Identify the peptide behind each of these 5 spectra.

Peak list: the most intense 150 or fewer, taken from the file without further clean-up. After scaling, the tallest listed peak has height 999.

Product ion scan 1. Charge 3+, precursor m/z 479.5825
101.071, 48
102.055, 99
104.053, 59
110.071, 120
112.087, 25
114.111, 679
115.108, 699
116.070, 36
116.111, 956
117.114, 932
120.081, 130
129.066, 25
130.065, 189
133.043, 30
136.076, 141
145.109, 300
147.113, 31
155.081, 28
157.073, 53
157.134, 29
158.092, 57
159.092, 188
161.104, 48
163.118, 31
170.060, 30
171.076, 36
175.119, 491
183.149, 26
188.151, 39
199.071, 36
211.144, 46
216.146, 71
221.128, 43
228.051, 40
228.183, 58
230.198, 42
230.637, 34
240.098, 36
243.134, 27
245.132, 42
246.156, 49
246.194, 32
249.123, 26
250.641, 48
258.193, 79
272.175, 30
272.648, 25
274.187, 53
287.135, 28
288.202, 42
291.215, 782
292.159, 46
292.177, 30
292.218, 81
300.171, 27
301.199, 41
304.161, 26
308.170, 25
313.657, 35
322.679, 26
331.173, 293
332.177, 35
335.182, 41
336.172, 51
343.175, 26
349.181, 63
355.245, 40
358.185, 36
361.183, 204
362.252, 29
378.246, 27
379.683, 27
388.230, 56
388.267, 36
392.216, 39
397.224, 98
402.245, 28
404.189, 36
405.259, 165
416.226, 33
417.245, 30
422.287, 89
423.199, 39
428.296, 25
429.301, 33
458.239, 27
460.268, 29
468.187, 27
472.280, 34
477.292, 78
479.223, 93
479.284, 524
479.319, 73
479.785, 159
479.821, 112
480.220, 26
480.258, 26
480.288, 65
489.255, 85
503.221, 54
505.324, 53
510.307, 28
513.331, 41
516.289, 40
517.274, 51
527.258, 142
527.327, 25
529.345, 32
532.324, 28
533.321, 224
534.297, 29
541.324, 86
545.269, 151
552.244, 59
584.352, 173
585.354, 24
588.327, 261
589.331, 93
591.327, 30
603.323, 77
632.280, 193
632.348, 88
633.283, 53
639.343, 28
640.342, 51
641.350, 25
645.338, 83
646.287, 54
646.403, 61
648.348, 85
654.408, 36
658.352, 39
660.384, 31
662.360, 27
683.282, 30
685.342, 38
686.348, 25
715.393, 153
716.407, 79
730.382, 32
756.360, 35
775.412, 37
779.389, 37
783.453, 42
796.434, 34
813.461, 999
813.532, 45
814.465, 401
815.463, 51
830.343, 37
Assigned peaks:
* 175.119 = y1 +R
* 274.187 = y2 +V
* 591.327 = y5 +GM[Oxidation]I
* 648.348 = y6 +G
* 779.389 = y7 +M
* 246.156 = b1 +[iTRAQ4plex]-T
* 361.183 = b2 +D
* 458.239 = b3 +P
* 545.269 = b4 +S
* 658.352 = b5 +I
* 158.092 = y1-NH3
* 517.274 = y4-NH3
* 527.327 = y5-CH4SO
* 584.352 = y6-CH4SO
* 715.393 = y7-CH4SO
* 343.175 = b2-H2O
* 527.258 = b4-H2O
* 640.342 = b5-H2O
* 104.053 = M immonium
* 112.087 = R-NH3 immonium
* 145.109 = intact tag
* 114.111 = reporter
* 115.108 = reporter
* 116.111 = reporter
* 117.114 = reporter
* 585.354 = y6-CH4SO isotope
* 641.350 = b5-H2O isotope
ID: [iTRAQ4plex]-TDPSIMGGM[Oxidation]IVR
Chance of being right: 95%

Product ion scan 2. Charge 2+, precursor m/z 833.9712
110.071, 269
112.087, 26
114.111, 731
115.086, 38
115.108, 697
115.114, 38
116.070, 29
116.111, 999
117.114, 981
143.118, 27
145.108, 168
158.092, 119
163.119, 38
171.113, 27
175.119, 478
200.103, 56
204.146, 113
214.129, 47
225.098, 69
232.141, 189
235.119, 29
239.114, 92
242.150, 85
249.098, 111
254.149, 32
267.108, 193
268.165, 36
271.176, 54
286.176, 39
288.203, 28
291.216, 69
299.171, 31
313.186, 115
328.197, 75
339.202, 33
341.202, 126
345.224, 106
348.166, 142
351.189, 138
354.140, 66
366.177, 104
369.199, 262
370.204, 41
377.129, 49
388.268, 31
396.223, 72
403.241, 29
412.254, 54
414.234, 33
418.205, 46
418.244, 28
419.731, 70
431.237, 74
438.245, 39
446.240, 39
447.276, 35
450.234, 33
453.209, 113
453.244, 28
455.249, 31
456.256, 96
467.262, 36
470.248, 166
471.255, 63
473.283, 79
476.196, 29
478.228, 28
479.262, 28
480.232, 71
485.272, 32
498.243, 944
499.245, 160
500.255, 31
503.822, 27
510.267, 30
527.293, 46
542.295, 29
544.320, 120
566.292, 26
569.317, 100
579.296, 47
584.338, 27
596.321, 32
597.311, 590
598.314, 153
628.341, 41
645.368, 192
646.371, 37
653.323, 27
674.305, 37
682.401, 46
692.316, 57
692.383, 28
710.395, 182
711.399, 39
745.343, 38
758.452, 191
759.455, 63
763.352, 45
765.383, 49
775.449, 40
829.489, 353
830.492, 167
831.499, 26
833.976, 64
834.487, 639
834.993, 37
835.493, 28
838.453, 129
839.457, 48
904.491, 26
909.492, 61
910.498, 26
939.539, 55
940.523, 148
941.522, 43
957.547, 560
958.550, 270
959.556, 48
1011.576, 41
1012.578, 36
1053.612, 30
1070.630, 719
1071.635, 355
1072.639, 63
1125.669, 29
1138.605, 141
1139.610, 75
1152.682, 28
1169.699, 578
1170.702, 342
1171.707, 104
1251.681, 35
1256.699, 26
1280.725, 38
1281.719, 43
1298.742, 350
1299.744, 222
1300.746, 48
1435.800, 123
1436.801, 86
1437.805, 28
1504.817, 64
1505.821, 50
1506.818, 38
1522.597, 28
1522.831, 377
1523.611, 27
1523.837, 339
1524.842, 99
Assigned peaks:
* 175.119 = y1 +R
* 288.203 = y2 +I
* 345.224 = y3 +G
* 473.283 = y4 +Q
* 544.320 = y5 +A
* 645.368 = y6 +T
* 758.452 = y7 +L
* 829.489 = y8 +A
* 957.547 = y9 +Q
* 1070.630 = y10 +I
* 1169.699 = y11 +V
* 1298.742 = y12 +E
* 1435.800 = y13 +H
* 232.141 = b1 +[iTRAQ4plex]-S
* 369.199 = b2 +H
* 498.243 = b3 +E
* 597.311 = b4 +V
* 710.395 = b5 +I
* 838.453 = b6 +Q
* 909.492 = b7 +A
* 455.249 = b7 2+
* 158.092 = y1-NH3
* 271.176 = y2-NH3
* 328.197 = y3-NH3
* 456.256 = y4-NH3
* 527.293 = y5-NH3
* 628.341 = y6-NH3
* 939.539 = y9-H2O
* 940.523 = y9-NH3
* 1053.612 = y10-NH3
* 1152.682 = y11-NH3
* 1280.725 = y12-H2O
* 1281.719 = y12-NH3
* 351.189 = b2-H2O
* 480.232 = b3-H2O
* 579.296 = b4-H2O
* 692.383 = b5-H2O
* 446.240 = b7-H2O 2+
* 204.146 = a1
* 341.202 = a2
* 470.248 = a3
* 569.317 = a4
* 682.401 = a5
* 833.976 = parent 2+
* 143.118 = int GI-CO
* 171.113 = int GI
* 200.103 = int QA
* 239.114 = int HE-CO
* 242.150 = int IQ
* 249.098 = int HE-H2O
* 267.108 = int HE
* 268.165 = int ALT-H2O
* 286.176 = int ALT
* 299.171 = int QGI
* 313.186 = int IQA
* 348.166 = int HEV-H2O
* 366.177 = int HEV
* 412.254 = int VIQA
* 414.234 = int QALT
* 479.262 = int HEVI
* 110.071 = H immonium
* 112.087 = R-NH3 immonium
* 145.108 = intact tag
* 114.111 = reporter
* 115.108 = reporter
* 115.114 = reporter
* 116.111 = reporter
* 117.114 = reporter
* 370.204 = b2 isotope
* 471.255 = a3 isotope
* 499.245 = b3 isotope
* 598.314 = b4 isotope
* 646.371 = y6 isotope
* 711.399 = b5 isotope
* 759.455 = y7 isotope
* 830.492 = y8 isotope
* 831.499 = y8 2nd isotope
* 839.457 = b6 isotope
* 910.498 = b7 isotope
* 941.522 = y9-NH3 isotope
* 958.550 = y9 isotope
* 959.556 = y9 2nd isotope
* 1071.635 = y10 isotope
* 1072.639 = y10 2nd isotope
* 1170.702 = y11 isotope
* 1171.707 = y11 2nd isotope
* 1299.744 = y12 isotope
* 1300.746 = y12 2nd isotope
* 1436.801 = y13 isotope
* 1437.805 = y13 2nd isotope
ID: [iTRAQ4plex]-SHEVIQALTAQGIR
Chance of being right: 99%

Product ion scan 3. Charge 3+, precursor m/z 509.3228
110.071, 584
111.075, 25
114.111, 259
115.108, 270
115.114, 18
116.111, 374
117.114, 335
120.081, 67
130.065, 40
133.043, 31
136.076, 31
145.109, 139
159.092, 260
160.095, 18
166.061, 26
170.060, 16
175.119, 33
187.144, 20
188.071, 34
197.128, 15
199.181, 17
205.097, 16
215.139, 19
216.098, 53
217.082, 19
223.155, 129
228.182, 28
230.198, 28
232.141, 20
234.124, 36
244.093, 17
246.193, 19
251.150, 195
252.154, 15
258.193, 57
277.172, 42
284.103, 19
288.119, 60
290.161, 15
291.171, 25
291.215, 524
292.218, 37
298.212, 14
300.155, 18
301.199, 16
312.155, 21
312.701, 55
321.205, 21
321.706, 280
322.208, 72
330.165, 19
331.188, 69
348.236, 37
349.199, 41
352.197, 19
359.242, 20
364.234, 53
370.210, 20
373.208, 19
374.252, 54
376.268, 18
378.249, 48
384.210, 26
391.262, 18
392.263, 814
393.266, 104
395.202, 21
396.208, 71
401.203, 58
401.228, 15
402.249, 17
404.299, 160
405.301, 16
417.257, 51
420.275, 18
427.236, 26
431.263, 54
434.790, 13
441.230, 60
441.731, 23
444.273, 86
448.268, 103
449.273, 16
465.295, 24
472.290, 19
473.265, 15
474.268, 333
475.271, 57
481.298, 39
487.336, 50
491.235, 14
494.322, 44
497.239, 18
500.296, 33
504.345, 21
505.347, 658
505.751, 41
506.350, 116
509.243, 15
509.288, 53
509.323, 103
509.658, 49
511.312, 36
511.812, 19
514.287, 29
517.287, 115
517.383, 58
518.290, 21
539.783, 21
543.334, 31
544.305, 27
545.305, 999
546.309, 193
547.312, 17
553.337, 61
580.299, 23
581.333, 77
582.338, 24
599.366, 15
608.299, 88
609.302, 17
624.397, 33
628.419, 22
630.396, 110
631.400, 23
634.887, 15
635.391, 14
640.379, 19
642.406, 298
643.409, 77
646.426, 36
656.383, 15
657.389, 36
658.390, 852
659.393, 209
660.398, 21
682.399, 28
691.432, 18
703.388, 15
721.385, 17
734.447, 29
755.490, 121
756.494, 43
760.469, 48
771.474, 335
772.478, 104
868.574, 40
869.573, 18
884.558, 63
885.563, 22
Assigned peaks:
* 291.215 = y1 +K[iTRAQ4plex]
* 392.263 = y2 +T
* 505.347 = y3 +L
* 642.406 = y4 +H
* 321.706 = y4 2+
* 755.490 = y5 +L
* 378.249 = y5 2+
* 868.574 = y6 +I
* 434.790 = y6 2+
* 634.887 = y10 2+
* 258.193 = b1 +[iTRAQ4plex]-L
* 359.242 = b2 +T
* 474.268 = b3 +D
* 545.305 = b4 +A
* 658.390 = b5 +I
* 771.474 = b6 +I
* 884.558 = b7 +L
* 511.312 = b8 2+ +H
* 374.252 = y2-H2O
* 487.336 = y3-H2O
* 624.397 = y4-H2O
* 312.701 = y4-H2O 2+
* 640.379 = b5-H2O
* 230.198 = a1
* 630.396 = a5
* 509.323 = parent 3+
* 187.144 = int LT-CO
* 197.128 = int LT-H2O
* 215.139 = int LT
* 217.082 = int TD
* 223.155 = int LH-CO
* 251.150 = int LH
* 288.119 = int TDA
* 298.212 = int AII
* 300.155 = int DAI
* 352.197 = int HLT
* 364.234 = int ILH
* 401.203 = int TDAI
* 110.071 = H immonium
* 145.109 = intact tag
* 114.111 = reporter
* 115.108 = reporter
* 115.114 = reporter
* 116.111 = reporter
* 117.114 = reporter
* 111.075 = H immonium isotope
* 252.154 = int LH isotope
* 292.218 = y1 isotope
* 322.208 = y4 2+ isotope
* 393.266 = y2 isotope
* 475.271 = b3 isotope
* 506.350 = y3 isotope
* 509.658 = parent 3+ isotope
* 511.812 = b8 2+ isotope
* 546.309 = b4 isotope
* 547.312 = b4 2nd isotope
* 631.400 = a5 isotope
* 635.391 = y10 2+ isotope
* 643.409 = y4 isotope
* 659.393 = b5 isotope
* 660.398 = b5 2nd isotope
* 756.494 = y5 isotope
* 772.478 = b6 isotope
* 869.573 = y6 isotope
* 885.563 = b7 isotope
ID: [iTRAQ4plex]-LTDAIILHLTK[iTRAQ4plex]
Chance of being right: 99%

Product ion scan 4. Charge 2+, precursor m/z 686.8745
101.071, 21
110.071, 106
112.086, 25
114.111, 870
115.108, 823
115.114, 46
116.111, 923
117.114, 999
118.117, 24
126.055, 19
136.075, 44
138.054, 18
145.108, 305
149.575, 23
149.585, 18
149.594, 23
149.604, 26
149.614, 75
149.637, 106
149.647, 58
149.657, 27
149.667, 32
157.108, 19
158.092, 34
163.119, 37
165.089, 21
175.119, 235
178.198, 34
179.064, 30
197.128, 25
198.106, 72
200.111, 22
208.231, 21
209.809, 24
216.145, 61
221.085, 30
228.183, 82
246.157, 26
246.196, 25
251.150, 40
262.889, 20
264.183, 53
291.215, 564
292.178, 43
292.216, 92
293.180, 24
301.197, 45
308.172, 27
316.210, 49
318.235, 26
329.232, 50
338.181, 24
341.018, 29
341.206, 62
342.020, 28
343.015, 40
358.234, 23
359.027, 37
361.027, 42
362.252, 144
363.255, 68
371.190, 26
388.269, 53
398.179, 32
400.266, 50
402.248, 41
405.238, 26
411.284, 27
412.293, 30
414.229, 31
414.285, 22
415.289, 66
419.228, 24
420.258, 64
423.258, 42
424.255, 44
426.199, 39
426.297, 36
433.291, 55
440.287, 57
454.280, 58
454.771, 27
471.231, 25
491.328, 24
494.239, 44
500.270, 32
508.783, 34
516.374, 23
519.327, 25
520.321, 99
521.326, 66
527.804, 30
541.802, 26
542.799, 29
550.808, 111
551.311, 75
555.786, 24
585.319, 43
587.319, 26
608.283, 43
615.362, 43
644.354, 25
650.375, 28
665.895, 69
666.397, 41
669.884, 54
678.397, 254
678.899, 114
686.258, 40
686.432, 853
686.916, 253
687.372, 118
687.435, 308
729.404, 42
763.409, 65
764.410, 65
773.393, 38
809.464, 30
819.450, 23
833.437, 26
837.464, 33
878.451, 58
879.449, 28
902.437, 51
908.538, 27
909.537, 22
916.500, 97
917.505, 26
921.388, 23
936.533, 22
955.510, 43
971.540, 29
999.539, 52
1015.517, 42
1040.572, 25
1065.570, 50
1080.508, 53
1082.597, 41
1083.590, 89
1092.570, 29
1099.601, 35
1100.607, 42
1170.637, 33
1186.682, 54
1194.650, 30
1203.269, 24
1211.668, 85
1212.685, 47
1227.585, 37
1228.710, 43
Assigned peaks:
* 175.119 = y1 +R
* 246.157 = y2 +A
* 644.354 = y6
* 773.393 = y7 +E
* 902.437 = y8 +E
* 1015.517 = y9 +L
* 358.234 = b2 +[iTRAQ4plex]-GR
* 729.404 = b5 +LEE
* 999.539 = b8 +VGN
* 500.270 = b8 2+
* 157.108 = y1-H2O
* 158.092 = y1-NH3
* 471.231 = y4-NH3
* 341.206 = b2-NH3
* 555.786 = b9-NH3 2+
* 971.540 = a8
* 101.071 = Q immonium
* 112.086 = R-NH3 immonium
* 114.111 = reporter
* 115.108 = reporter
* 115.114 = reporter
* 116.111 = reporter
* 117.114 = reporter
* 118.117 = reporter isotope
ID: [iTRAQ4plex]-GRLEEVGNQAR
Chance of being right: 90%

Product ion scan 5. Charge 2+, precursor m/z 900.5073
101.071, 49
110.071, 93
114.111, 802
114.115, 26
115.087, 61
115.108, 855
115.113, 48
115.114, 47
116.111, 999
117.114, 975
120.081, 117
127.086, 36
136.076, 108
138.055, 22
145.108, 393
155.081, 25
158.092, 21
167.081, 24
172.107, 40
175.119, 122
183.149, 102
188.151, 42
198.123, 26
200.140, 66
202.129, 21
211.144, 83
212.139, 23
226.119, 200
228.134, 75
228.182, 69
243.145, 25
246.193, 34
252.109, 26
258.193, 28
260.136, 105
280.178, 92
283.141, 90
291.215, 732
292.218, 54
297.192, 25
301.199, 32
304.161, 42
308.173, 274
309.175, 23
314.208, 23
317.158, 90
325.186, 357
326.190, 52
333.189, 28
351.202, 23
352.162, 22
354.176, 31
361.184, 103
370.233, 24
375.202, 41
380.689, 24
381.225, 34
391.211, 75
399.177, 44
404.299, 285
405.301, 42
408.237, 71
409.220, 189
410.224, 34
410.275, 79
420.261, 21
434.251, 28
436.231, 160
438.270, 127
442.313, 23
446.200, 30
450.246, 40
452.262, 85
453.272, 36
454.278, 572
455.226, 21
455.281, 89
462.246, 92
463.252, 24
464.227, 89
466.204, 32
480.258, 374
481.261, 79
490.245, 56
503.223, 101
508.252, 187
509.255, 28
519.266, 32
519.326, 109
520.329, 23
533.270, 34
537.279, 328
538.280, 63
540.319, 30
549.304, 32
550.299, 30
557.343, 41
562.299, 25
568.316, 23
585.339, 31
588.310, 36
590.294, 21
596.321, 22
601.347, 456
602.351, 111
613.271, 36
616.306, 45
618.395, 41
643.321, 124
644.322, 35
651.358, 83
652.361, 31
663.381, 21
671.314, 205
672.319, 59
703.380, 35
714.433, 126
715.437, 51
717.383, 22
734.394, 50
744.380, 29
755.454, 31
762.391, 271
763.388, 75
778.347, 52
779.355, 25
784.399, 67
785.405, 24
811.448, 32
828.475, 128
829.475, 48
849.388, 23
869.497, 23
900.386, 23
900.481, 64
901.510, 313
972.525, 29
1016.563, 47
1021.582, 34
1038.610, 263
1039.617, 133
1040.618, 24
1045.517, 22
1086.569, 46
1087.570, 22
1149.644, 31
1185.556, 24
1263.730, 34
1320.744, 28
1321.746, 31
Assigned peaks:
* 291.215 = y1 +K[iTRAQ4plex]
* 454.278 = y2 +Y
* 601.347 = y3 +F
* 714.433 = y4 +I
* 828.475 = y5 +N
* 1038.610 = y7 +PL
* 1263.730 = y9 +PQ
* 1320.744 = y10 +G
* 308.173 = b1 +[iTRAQ4plex]-Y
* 409.220 = b2 +T
* 480.258 = b3 +A
* 537.279 = b4 +G
* 762.391 = b6 +PQ
* 972.525 = b8 +PL
* 1086.569 = b9 +N
* 811.448 = y5-NH3
* 1021.582 = y7-NH3
* 1149.644 = y8-NH3
* 391.211 = b2-H2O
* 462.246 = b3-H2O
* 519.266 = b4-H2O
* 744.380 = b6-H2O
* 280.178 = a1
* 381.225 = a2
* 452.262 = a3
* 734.394 = a6
* 127.086 = int GP-CO
* 155.081 = int GP
* 183.149 = int PL-CO
* 198.123 = int PQ-CO
* 200.140 = int LN-CO
* 211.144 = int PL
* 226.119 = int PQ
* 228.134 = int LN
* 283.141 = int GPQ
* 325.186 = int PLN
* 354.176 = int AGPQ
* 375.202 = int NIF
* 438.270 = int PLNI
* 550.299 = int PQPLN
* 585.339 = int PLNIF
* 663.381 = int PQPLNI
* 101.071 = Q immonium
* 120.081 = F immonium
* 136.076 = Y immonium
* 145.108 = intact tag
* 114.111 = reporter
* 114.115 = reporter
* 115.108 = reporter
* 115.113 = reporter
* 115.114 = reporter
* 116.111 = reporter
* 117.114 = reporter
* 292.218 = y1 isotope
* 309.175 = b1 isotope
* 326.190 = int PLN isotope
* 410.224 = b2 isotope
* 455.281 = y2 isotope
* 463.252 = b3-H2O isotope
* 481.261 = b3 isotope
* 538.280 = b4 isotope
* 602.351 = y3 isotope
* 715.437 = y4 isotope
* 763.388 = b6 isotope
* 829.475 = y5 isotope
* 1039.617 = y7 isotope
* 1040.618 = y7 2nd isotope
* 1087.570 = b9 isotope
* 1321.746 = y10 isotope
ID: [iTRAQ4plex]-YTAGPQPLNIFYK[iTRAQ4plex]
Chance of being right: 90%

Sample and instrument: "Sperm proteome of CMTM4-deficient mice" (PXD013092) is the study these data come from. Biological source: Mus musculus. The sample was digested using trypsin. Instrument = Q Exactive.